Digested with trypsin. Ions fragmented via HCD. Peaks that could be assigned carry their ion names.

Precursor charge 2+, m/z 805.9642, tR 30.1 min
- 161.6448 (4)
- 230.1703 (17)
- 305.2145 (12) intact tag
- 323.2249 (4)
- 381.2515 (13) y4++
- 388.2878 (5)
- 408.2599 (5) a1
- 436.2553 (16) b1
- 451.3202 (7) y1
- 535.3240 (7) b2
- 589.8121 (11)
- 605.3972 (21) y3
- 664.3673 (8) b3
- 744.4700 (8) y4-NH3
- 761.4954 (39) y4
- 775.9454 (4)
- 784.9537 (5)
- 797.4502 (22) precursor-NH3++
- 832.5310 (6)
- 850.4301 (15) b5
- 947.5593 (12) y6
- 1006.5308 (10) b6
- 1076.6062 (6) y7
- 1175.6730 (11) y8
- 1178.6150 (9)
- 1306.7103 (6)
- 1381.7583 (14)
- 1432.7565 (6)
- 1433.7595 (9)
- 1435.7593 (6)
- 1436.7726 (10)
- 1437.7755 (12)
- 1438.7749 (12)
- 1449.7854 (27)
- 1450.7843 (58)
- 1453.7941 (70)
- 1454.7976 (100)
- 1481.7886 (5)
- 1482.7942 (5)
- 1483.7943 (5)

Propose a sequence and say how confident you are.
(tmtpro)-MVEADRPGK(tmtpro)
Match probability: 99%

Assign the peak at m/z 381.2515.
m/z 381.2515 represents y4++, namely the last 4 residues (RPGK), charge 2+.

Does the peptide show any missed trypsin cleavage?
There are none.

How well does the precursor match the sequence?
Since the calculated m/z is 805.9626, the error works out to +1.9 ppm.

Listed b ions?
b1, b2, b3, b5 and b6.